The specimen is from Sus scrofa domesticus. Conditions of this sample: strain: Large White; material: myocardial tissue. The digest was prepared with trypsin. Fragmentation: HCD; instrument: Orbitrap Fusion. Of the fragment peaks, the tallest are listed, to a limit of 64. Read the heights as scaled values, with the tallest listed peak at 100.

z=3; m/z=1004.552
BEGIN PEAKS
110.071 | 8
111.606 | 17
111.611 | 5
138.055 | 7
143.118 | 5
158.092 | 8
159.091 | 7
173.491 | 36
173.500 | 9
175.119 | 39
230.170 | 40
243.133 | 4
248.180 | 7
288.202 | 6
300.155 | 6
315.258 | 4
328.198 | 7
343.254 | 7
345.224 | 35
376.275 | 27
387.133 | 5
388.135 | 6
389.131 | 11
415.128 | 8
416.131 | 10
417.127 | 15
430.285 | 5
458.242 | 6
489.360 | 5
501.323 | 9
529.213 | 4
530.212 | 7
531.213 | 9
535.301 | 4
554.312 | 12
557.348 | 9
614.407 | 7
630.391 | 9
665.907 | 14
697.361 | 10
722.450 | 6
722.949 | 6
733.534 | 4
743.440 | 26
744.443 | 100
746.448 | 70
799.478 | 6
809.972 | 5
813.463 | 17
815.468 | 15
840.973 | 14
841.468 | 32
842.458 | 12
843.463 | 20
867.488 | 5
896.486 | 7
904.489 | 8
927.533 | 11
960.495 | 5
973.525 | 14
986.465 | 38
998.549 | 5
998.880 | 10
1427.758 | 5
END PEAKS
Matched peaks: y1 (376.275) | y2 (733.534) | y10(2+) (809.972) | y11(2+) (867.488) | b2 (557.348) | b4 (799.478) | b5 (927.533) | b9(2+) (697.361) | precursor-18(3+) (998.549) | precursor-17(3+) (998.880) | immonium H (110.071) | intact tag (230.170)
Best match: [TMT6plex]-VK[Succinyl]LEQHVDDLEGSLEQEK[TMT6plex]K[TMT6plex] [low]